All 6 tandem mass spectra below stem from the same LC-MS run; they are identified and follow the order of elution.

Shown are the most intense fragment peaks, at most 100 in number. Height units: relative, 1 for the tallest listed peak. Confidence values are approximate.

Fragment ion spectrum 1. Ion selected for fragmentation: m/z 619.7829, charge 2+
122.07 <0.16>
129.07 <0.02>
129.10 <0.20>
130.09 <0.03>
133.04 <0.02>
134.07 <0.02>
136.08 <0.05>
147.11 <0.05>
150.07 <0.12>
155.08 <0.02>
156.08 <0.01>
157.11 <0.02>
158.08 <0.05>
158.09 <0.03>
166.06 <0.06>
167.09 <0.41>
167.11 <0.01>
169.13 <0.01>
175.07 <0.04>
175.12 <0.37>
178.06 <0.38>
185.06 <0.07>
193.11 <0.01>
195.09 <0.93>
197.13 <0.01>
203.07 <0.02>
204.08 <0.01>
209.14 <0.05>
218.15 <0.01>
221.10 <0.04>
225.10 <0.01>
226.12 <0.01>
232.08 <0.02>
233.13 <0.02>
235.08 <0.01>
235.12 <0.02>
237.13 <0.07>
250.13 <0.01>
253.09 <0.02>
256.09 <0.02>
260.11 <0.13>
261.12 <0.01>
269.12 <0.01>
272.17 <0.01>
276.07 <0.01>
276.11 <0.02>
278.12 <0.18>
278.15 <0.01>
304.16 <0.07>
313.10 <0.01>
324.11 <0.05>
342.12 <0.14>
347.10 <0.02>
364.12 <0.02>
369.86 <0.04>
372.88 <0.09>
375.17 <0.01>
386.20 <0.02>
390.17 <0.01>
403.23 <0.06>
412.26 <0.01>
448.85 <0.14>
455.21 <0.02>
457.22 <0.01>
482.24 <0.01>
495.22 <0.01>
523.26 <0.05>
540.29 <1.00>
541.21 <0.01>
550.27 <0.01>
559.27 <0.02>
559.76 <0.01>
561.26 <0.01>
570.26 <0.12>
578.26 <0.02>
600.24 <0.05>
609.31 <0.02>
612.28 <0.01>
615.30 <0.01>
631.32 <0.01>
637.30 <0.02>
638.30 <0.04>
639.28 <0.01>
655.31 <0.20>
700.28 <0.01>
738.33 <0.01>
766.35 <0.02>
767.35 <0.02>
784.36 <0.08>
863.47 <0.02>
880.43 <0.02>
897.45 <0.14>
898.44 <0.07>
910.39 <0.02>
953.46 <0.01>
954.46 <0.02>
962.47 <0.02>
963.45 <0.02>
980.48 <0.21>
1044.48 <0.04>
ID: GHM(ox)LEN(deam)HVER
P(correct): 99%
Fragment annotation: 157.11 y1-H2O, 158.09 y1-NH3, 167.09 a2, 175.12 y1, 195.09 b2, 209.14 internal HV-CO, 225.10 internal N(deam)H-CO, 237.13 internal HV, 253.09 internal N(deam)H, 278.12 b3-CH4SO, 304.16 y2, 324.11 b3-H2O, 342.12 b3, 386.20 y3-NH3, 390.17 internal M(ox)LE, 403.23 y3, 455.21 b4, 495.22 internal LEN(deam)H, 523.26 y4-NH3, 540.29 y4, 637.30 y5-H2O, 655.31 y5, 766.35 y6-H2O, 784.36 y6, 897.45 y7, 980.48 y8-CH4SO, 1044.48 y8

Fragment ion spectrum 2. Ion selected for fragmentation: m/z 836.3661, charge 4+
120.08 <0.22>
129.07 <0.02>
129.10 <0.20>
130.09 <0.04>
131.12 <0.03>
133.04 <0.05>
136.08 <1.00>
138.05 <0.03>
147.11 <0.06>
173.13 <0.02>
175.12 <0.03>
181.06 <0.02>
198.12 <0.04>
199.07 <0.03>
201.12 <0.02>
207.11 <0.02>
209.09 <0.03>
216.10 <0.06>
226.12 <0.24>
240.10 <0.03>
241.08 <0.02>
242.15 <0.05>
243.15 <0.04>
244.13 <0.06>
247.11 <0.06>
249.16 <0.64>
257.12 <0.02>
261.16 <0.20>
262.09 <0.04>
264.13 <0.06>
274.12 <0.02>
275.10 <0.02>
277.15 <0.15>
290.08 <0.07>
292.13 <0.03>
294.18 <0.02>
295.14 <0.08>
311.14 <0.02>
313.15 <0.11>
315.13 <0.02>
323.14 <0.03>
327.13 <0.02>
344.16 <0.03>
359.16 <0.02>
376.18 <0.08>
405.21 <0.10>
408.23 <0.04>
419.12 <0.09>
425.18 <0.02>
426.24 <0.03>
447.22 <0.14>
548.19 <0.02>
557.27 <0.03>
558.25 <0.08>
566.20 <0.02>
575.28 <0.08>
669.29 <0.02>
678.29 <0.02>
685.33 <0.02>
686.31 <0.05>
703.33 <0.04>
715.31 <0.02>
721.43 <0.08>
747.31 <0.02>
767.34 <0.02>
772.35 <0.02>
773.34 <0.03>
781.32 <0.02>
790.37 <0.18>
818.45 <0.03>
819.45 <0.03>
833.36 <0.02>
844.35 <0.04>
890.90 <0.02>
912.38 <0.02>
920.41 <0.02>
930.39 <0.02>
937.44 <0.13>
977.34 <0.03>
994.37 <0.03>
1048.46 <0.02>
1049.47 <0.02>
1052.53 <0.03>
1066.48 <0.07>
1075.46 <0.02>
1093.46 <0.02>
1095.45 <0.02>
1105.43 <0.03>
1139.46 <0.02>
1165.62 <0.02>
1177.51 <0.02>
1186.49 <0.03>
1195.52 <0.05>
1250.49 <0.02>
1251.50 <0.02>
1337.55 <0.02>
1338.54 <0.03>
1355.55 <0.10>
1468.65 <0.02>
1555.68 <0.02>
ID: YLQYGSM(ox)C(cam)HNKYPQSIC(cam)EEFSQQADNK isolated at M+1
P(correct): 95%
Fragment annotation: 120.08 Imm-F, 129.10 y1-H2O, 130.09 y1-NH3, 133.04 Imm-C(cam), 136.08 Imm-Y, 147.11 y1, 173.13 internal SI-CO, 198.12 internal PQ-CO, 201.12 internal SI, 216.10 internal QS, 226.12 internal PQ, 242.15 internal LQ, 243.15 y2-H2O, 244.13 y2-NH3, 249.16 a2, 257.12 internal QQ, 261.16 y2, 262.09 internal C(cam)E-CO, 264.13 internal QY-CO, 274.12 internal IC(cam), 277.15 b2, 290.08 internal C(cam)E, 292.13 internal QY, 295.14 internal PQS-H2O, 313.15 internal PQS, 315.13 internal QAD, 344.16 internal SQQ, 359.16 y3-NH3, 376.18 y3, 405.21 b3, 419.12 internal C(cam)EE, 426.24 internal PQSI, 447.22 y4, 557.27 y5-H2O, 558.25 y5-NH3, 575.28 y5, 678.29 y11++, 685.33 y6-H2O, 686.31 y6-NH3, 703.33 y6, 715.31 internal PQSIC(cam)E, 772.35 y7-H2O, 773.34 y7-NH3, 790.37 y7, 833.36 y14-H2O++, 890.90 y15++, 920.41 y8-NH3, 937.44 y8, 1048.46 y9-H2O, 1049.47 y9-NH3, 1066.48 y9, 1177.51 y10-H2O, 1195.52 y10, 1337.55 y11-H2O, 1338.54 y11-NH3, 1355.55 y11, 1468.65 y12, 1555.68 y13

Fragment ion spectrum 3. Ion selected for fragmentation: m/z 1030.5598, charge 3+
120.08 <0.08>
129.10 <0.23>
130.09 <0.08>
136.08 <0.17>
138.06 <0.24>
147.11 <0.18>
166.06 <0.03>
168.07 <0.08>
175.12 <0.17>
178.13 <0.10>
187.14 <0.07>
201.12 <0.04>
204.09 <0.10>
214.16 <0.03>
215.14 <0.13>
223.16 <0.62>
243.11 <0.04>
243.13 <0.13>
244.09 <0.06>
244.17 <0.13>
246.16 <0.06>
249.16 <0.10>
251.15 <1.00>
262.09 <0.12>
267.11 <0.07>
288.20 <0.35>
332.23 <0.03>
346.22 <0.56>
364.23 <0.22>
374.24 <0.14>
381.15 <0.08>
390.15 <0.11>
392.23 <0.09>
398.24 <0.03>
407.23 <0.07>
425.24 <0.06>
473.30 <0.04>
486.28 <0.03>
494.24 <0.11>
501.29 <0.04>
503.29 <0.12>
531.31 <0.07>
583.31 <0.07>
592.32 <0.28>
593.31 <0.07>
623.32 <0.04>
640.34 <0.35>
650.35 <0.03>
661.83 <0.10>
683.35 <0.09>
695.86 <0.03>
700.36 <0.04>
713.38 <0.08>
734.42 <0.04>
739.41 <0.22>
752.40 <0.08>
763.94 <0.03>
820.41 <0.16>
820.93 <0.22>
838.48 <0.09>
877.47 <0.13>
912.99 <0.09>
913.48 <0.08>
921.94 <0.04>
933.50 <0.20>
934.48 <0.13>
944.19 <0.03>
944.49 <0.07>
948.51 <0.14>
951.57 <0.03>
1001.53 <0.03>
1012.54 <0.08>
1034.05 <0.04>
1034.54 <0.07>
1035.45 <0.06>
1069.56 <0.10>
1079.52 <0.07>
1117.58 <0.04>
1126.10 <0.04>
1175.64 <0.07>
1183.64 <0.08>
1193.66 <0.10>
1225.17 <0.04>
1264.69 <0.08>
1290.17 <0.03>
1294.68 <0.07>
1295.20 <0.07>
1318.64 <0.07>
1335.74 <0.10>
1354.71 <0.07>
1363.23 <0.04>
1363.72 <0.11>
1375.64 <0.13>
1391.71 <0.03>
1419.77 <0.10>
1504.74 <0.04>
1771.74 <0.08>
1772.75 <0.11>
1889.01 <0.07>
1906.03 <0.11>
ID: HLLHTVNRPDSELQLAAGNALVVHENLK isolated at M+1
P(correct): 99%
Fragment annotation: 129.10 y1-H2O, 130.09 y1-NH3, 147.11 y1, 201.12 internal TV, 215.14 internal EL-CO, 223.16 a2, 243.11 internal AGN, 243.13 internal EL, 244.09 internal EN, 251.15 b2, 267.11 internal HE, 346.22 b3-H2O, 364.23 b3, 374.24 y3, 381.15 internal HEN, 398.24 internal NALV, 473.30 a4, 486.28 b8++, 494.24 internal HENL, 501.29 b4, 503.29 y4, 583.31 b10-H2O++, 592.32 b10++, 623.32 y5-NH3, 640.34 y5, 700.36 b12++, 739.41 y6, 820.93 b14++, 838.48 y7, 877.47 b15++, 912.99 b16++, 948.51 b17++, 951.57 y8, 1034.05 b19++, 1034.54 b19++ M+1, 1069.56 b20++, 1117.58 b21-NH3++, 1126.10 b21++, 1175.64 b22++, 1183.64 b10, 1193.66 y11, 1225.17 b23++, 1264.69 y12, 1294.68 y24++, 1335.74 y13, 1354.71 y25-NH3++, 1363.23 y25++, 1419.77 y26++, 1889.01 y18-NH3, 1906.03 y18

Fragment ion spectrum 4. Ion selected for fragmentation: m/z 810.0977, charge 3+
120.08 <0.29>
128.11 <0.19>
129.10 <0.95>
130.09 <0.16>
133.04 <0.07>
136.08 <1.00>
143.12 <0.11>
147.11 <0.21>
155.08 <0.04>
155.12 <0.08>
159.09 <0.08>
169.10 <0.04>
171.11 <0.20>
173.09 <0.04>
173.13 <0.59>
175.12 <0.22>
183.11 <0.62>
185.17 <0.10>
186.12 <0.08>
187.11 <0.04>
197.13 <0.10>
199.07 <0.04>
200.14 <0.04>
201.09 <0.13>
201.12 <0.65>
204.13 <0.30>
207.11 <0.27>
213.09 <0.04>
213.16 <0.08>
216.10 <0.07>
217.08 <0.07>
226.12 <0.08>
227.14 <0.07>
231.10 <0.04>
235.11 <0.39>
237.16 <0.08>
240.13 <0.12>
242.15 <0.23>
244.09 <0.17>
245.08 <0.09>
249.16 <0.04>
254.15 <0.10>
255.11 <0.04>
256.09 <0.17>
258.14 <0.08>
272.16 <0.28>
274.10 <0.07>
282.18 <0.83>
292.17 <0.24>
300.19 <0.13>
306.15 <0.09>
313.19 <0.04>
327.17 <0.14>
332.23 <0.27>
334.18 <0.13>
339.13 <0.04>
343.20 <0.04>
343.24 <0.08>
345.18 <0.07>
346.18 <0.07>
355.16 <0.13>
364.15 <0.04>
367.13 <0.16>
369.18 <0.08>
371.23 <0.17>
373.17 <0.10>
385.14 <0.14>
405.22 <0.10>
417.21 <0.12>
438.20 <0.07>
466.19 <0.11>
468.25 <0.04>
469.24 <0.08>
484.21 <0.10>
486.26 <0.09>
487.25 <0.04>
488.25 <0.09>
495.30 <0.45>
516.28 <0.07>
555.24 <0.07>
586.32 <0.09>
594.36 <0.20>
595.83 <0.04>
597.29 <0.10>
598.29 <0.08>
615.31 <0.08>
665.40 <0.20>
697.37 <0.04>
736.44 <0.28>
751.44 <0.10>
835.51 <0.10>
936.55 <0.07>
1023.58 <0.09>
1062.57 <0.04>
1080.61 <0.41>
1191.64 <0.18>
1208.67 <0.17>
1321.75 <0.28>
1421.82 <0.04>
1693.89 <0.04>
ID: VTVAYAEN(deam)GTVLQGSTVAAVYKGK isolated at M+1
P(correct): 90%
Fragment annotation: 129.10 y1-H2O, 130.09 y1-NH3, 136.08 Imm-Y, 143.12 internal VA-CO, 147.11 y1, 171.11 internal VA, 173.09 internal AE-CO, 173.13 a2, 183.11 b2-H2O, 185.17 internal VL-CO, 186.12 y2-H2O, 187.11 y2-NH3, 201.09 internal AE, 201.12 b2, 204.13 y2, 207.11 internal AY-CO, 213.16 internal VL, 217.08 internal EN(deam)-CO, 235.11 internal AY, 240.13 internal GTV-H2O, 242.15 internal LQ, 245.08 internal EN(deam), 254.15 internal TVA-H2O, 256.09 internal N(deam)GT-H2O, 258.14 internal GTV, 272.16 internal TVA, 274.10 internal N(deam)GT, 282.18 b3-H2O, 292.17 internal YK, 300.19 b3, 306.15 internal AYA, 332.23 y3, 334.18 internal VAY, 343.20 internal TVAA, 343.24 a4, 345.18 internal GSTV, 364.15 internal YAE, 371.23 b4, 373.17 internal N(deam)GTV, 405.22 internal VAYA, 495.30 y4, 516.28 b5-H2O, 594.36 y5, 595.83 y12-H2O++, 665.40 y6, 736.44 y7, 835.51 y8, 936.55 y9, 1023.58 y10, 1080.61 y11, 1191.64 y12-NH3, 1208.67 y12, 1321.75 y13

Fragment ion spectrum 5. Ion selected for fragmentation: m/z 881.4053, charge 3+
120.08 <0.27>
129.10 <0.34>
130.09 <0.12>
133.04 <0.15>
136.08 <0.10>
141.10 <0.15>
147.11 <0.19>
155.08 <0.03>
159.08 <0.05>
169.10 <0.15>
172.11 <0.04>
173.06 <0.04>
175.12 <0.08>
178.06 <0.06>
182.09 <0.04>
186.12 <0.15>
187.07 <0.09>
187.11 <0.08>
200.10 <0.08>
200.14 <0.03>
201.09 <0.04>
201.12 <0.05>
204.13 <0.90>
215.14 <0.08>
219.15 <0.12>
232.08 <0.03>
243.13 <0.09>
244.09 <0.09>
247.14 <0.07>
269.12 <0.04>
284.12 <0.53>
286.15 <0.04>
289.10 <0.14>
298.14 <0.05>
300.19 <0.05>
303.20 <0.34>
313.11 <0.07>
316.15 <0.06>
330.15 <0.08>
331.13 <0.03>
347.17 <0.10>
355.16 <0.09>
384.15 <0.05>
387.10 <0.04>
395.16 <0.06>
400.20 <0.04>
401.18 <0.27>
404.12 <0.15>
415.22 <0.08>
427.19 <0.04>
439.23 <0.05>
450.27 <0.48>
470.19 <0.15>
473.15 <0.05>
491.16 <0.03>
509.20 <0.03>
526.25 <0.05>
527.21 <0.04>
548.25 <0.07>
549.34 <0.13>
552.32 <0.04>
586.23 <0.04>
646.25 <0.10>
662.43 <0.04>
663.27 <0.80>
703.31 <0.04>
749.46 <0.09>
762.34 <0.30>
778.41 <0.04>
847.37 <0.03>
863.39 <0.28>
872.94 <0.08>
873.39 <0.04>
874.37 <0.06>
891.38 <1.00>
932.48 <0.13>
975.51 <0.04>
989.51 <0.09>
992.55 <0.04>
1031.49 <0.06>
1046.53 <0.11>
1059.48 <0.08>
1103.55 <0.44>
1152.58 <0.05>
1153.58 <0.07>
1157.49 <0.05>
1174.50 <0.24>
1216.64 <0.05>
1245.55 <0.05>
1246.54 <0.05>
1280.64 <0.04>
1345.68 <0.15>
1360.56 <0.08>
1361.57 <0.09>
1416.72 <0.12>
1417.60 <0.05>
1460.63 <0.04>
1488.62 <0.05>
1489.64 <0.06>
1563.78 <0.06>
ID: REDFDVEPADADGAC(cam)QDSLVFVGK isolated at M+2
P(correct): 99%
Fragment annotation: 120.08 Imm-F, 129.10 y1-H2O, 130.09 y1-NH3, 133.04 Imm-C(cam), 141.10 internal PA-CO, 147.11 y1, 159.08 internal AD-CO, 169.10 internal PA, 173.06 internal DG, 186.12 y2-H2O, 187.07 internal AD, 187.11 y2-NH3, 201.12 internal SL, 204.13 y2, 219.15 internal VF-CO, 232.08 internal AC(cam), 244.09 internal QD, 247.14 internal VF, 269.12 b2-NH3, 284.12 internal PAD, 286.15 b2, 289.10 internal C(cam)Q, 298.14 internal EPA, 300.19 internal SLV, 303.20 y3, 313.11 internal QDS-H2O, 316.15 internal DSL, 331.13 internal QDS, 355.16 internal PADA, 384.15 b3-NH3, 401.18 b3, 404.12 internal C(cam)QD, 415.22 internal DSLV, 450.27 y4, 470.19 internal PADAD, 491.16 internal C(cam)QDS, 527.21 internal PADADG, 548.25 b4, 549.34 y5, 646.25 b5-NH3, 662.43 y6, 663.27 b5, 749.46 y7, 762.34 b6, 863.39 a7, 873.39 b7-H2O, 874.37 b7-NH3, 891.38 b7, 975.51 y9-NH3, 992.55 y9, 1031.49 a9, 1059.48 b9, 1152.58 y10, 1153.58 y10 M+1, 1157.49 b10-NH3, 1174.50 b10, 1245.55 b11, 1246.54 b11 M+1, 1280.64 y12, 1360.56 b12, 1361.57 b12 M+1, 1417.60 b13, 1460.63 a14, 1488.62 b14, 1489.64 b14 M+1

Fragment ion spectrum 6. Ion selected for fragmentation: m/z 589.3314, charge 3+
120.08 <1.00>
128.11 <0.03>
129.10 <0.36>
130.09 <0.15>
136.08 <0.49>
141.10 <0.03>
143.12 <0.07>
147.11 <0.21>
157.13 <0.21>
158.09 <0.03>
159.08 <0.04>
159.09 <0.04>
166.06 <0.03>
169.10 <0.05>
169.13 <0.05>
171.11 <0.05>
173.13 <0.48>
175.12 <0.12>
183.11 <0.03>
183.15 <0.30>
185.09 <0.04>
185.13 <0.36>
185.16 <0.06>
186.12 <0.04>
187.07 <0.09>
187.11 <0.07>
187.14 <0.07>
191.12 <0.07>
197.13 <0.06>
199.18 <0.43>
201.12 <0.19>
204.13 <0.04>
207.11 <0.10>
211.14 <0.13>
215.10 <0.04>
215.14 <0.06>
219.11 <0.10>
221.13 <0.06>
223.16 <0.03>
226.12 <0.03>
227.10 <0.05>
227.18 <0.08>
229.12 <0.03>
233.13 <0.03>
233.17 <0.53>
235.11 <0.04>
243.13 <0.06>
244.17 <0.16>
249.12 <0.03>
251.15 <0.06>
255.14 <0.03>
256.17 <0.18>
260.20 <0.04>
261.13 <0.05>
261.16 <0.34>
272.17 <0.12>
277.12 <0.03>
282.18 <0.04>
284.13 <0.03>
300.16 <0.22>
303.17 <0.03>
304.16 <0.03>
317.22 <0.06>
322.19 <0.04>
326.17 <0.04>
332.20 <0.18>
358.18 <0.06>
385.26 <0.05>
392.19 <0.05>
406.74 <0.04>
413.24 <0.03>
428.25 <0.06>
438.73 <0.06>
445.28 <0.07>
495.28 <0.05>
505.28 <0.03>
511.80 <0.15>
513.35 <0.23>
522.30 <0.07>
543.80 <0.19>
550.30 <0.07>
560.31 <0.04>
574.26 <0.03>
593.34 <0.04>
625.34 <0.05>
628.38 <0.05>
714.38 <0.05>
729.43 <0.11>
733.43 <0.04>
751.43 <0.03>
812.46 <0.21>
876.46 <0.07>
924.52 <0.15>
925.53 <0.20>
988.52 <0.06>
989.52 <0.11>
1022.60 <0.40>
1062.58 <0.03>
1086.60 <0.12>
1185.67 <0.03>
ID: IFALAYPIM(ox)TDKLPR isolated at M+1
P(correct): 99%
Fragment annotation: 120.08 Imm-F, 136.08 Imm-Y, 158.09 y1-NH3, 175.12 y1, 233.17 a2, 255.14 y2-NH3, 256.17 internal ALA, 261.16 b2, 272.17 y2, 332.20 b3, 358.18 internal PIM(ox), 385.26 y3, 406.74 y7-CH4SO++, 438.73 y7++, 445.28 b4, 495.28 y8++, 511.80 y9-CH4SO++, 513.35 y4, 543.80 y9++, 574.26 internal PIM(ox)TD, 625.34 y10++, 628.38 y5, 729.43 y6, 812.46 y7-CH4SO, 876.46 y7, 1022.60 y9-CH4SO, 1086.60 y9, 1185.67 y10-CH4SO

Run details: The enzyme used for digestion was trypsin. Mass spectrometer Q Exactive, fragmentation HCD.